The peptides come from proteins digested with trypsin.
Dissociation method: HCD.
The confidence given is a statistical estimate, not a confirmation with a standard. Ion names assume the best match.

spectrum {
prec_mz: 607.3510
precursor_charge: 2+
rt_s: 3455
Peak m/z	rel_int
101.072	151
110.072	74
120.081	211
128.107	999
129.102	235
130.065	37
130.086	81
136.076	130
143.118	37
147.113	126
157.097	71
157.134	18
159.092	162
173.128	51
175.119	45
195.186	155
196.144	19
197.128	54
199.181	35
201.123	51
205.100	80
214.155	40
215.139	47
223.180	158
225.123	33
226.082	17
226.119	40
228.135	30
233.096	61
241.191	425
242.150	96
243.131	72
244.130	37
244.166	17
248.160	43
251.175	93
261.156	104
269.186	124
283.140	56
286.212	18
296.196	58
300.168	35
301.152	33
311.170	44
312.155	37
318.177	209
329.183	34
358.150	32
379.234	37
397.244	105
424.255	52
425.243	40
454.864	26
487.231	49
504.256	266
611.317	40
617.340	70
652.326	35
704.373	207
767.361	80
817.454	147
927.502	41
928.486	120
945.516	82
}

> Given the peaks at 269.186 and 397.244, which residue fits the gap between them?
Observed 128.058, residue mass 128.059, matched to glutamine (Q).

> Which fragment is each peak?
- y1 +K, 147.11
- y2 +N, 261.16
- y3 +G, 318.18
- y4 +W, 504.26
- y5 +L, 617.34
- y6 +S, 704.37
- y7 +I, 817.45
- y8 +Q, 945.52
- b2 +[Acetyl]-LL, 269.19
- b3 +Q, 397.24
- y1-H2O, 129.10
- y1-NH3, 130.09
- y2-NH3, 244.13
- y3-H2O, 300.17
- y3-NH3, 301.15
- y4-NH3, 487.23
- y8-H2O, 927.50
- y8-NH3, 928.49
- b2-H2O, 251.18
- b3-H2O, 379.23
- a1, 128.11
- a2, 241.19
- int(IS-CO), 173.13
- int(IS), 201.12
- int(LQ-CO), 214.16
- int(LQ), 242.15
- int(QIS-H2O), 311.17
- int(QIS), 329.18
- int(WGN), 358.15
- Imm-Q, 101.07
- Imm-W, 159.09

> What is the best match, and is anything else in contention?
[Acetyl]-LLQISLWGNK [secure]

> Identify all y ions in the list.
y1, y2, y3, y4, y5, y6, y7 and y8.

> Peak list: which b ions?
b2 and b3.

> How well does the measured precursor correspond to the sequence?
The expected m/z is 607.3506, making the error +0.6 ppm.

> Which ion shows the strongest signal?
The peak at m/z 128.107 comes from a1, that is, the first residue (L), charge 1+, minus CO.